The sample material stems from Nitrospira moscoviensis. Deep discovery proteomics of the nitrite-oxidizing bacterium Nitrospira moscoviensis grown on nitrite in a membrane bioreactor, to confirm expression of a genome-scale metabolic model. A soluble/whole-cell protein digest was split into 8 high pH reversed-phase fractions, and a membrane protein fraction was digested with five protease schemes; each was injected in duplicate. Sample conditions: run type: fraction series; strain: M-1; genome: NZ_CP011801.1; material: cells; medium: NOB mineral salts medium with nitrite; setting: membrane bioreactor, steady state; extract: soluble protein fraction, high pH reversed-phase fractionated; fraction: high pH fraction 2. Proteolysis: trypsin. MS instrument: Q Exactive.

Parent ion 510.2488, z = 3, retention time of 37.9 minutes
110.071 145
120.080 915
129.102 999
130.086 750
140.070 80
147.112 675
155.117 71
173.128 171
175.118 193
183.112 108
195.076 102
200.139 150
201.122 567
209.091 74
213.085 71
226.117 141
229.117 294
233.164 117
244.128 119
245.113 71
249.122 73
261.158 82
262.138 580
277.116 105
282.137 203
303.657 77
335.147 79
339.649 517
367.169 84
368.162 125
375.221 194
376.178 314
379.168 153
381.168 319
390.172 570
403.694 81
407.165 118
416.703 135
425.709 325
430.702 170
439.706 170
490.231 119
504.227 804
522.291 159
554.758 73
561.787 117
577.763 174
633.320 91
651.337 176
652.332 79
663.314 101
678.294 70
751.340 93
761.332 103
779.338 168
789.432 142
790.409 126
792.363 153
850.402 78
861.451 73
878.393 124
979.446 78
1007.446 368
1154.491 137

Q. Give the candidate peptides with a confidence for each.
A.
  [Gln->pyro-Glu]-QTGHRDTVEFLDK (99%)

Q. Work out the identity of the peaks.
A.
147.112 y1
262.138 y2
375.221 y3
522.291 y4
651.337 y5
561.787 y9²⁺
213.085 b2
407.165 b4
282.137 b5²⁺
678.294 b6
339.649 b6²⁺
779.338 b7
390.172 b7²⁺
439.706 b8²⁺
1007.446 b9
504.227 b9²⁺
577.763 b10²⁺
129.102 y1-H2O
130.086 y1-NH3
244.128 y2-H2O
245.113 y2-NH3
633.320 y5-H2O
195.076 b2-H2O
761.332 b7-H2O
381.168 b7-H2O²⁺
430.702 b8-H2O²⁺
379.168 a4
751.340 a7
979.446 a9
173.128 internal TV-CO
183.112 internal TV-H2O
201.122 internal TV
229.117 internal VE
233.164 internal FL-CO
249.122 internal EF-CO
261.158 internal FL
277.116 internal EF
110.071 Imm-H
120.080 Imm-F